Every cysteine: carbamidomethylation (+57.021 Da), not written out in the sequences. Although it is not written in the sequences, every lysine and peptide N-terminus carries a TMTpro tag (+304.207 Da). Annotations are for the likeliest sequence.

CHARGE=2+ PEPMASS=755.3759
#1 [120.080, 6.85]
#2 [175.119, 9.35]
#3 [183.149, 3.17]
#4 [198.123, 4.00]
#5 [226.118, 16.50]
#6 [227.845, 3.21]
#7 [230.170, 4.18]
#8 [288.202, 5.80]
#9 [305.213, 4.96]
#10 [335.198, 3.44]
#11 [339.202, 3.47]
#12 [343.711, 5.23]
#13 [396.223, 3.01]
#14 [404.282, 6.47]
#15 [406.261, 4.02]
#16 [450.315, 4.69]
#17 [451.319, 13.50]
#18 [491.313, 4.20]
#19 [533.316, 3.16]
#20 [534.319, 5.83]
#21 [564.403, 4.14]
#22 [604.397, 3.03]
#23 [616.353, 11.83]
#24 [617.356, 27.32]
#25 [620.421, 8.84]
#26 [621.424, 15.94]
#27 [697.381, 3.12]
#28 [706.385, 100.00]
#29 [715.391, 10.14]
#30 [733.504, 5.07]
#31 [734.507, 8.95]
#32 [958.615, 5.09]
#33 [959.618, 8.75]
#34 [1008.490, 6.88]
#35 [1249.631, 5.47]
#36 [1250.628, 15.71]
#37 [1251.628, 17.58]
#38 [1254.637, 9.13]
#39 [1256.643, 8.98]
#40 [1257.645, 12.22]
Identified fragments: 175.119 is y1 +R | 288.202 is y2 +L | 404.282 is b1 +V | 491.313 is b2 +S | 604.397 is b3 +I | 1008.490 is y9-H3PO4 | 706.385 is parent-H3PO4^2 | 120.080 is Imm-F | 305.213 is cleaved tag
Putative peptide: VSIS[+79.9663]CFGSLR
Probability: 55%
Alternatives: VSISCFGS[+79.9663]LR (prob. 45%)
Measured neutral mass: 1508.737 Da

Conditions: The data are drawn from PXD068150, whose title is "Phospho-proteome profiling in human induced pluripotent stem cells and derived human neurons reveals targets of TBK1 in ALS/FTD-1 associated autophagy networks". In terms of species, the sample is from Homo sapiens. Proteolysis: trypsin. Fragmentation = HCD.